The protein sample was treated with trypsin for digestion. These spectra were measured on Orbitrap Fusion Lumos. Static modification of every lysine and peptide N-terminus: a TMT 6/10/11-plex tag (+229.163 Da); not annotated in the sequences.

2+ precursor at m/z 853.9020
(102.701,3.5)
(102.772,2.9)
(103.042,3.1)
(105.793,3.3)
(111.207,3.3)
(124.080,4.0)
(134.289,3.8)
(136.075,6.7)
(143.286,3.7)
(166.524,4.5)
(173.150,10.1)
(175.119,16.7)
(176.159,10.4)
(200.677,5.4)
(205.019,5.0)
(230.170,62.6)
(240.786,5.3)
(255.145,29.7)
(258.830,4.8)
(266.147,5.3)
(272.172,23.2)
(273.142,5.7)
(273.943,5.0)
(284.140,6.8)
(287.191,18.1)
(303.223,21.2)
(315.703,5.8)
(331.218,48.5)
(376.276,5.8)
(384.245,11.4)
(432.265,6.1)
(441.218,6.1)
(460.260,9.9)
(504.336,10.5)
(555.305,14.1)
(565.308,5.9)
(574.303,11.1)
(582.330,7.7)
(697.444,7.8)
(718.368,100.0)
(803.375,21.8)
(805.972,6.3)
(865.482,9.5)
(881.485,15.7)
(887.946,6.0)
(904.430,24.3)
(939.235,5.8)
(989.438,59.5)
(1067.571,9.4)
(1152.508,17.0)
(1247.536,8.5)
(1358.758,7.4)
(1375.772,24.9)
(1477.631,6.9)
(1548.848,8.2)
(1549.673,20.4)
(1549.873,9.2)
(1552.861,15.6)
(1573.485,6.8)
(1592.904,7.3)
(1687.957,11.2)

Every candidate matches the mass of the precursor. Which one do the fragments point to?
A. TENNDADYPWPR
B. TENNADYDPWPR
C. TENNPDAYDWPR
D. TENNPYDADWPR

Selected: A, TENNDADYPWPR.

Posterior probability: 99%
Fragment ions:
y1+	175.12
y2+	272.17
y4+	555.31
y5+	718.37
y7+	904.43
y10+	1247.54
b1+	331.22
b2+	460.26
b3+	574.30
b5+	803.38
b7+	989.44
b8+	1152.51
y2-NH3+	255.15
a1+	303.22
a2+	432.27
internal-PW	284.14
imm(Y)	136.08
whole tag	230.17